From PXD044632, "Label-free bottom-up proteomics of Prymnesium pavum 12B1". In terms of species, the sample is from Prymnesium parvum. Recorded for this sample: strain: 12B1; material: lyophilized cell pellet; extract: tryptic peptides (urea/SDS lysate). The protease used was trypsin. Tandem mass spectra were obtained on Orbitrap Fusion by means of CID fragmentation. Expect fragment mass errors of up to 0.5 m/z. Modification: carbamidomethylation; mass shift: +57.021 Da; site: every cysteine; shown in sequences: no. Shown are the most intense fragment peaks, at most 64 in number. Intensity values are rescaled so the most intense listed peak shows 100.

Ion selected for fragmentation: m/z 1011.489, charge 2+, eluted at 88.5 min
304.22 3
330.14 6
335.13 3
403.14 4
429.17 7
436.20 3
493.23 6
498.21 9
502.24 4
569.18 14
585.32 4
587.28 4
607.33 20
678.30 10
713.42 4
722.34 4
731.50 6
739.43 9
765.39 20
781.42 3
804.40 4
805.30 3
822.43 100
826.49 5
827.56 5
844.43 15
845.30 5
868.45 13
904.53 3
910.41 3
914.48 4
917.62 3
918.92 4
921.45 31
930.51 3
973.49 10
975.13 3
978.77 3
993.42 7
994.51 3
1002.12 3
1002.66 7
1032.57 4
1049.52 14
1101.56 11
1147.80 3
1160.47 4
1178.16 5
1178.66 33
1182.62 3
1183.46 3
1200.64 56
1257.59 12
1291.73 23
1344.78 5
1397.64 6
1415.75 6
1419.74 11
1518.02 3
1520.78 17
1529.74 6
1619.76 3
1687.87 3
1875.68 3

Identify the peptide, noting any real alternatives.
GMDVVTQIEQVGSANGTTSK
Est. probability: 99%

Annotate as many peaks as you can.
304.22 b3+, 335.13 y3+, 403.14 b4+, 436.20 y4+, 493.23 y5+, 502.24 b5+, 585.32 b6-H2O+, 607.33 y6+, 678.30 y7+, 713.42 b7-H2O+, 731.50 b7+, 765.39 y8+, 804.40 y9-H2O+, 822.43 y9+, 826.49 b8-H2O+, 844.43 b8+, 845.30 b8+ M+1, 904.53 y10-NH3+, 917.62 y18++, 921.45 y10+, 973.49 b9+, 1002.66 precursor-H2O++, 1032.57 y11-NH3+, 1049.52 y11+, 1101.56 b10+, 1178.66 y12+, 1182.62 b11-H2O+, 1183.46 b11-H2O+ M+1, 1200.64 b11+, 1257.59 b12+, 1291.73 y13+, 1344.78 b13+, 1397.64 b14-H2O+, 1415.75 b14+, 1419.74 y14+, 1520.78 y15+, 1529.74 b15+, 1619.76 y16+, 1687.87 b17+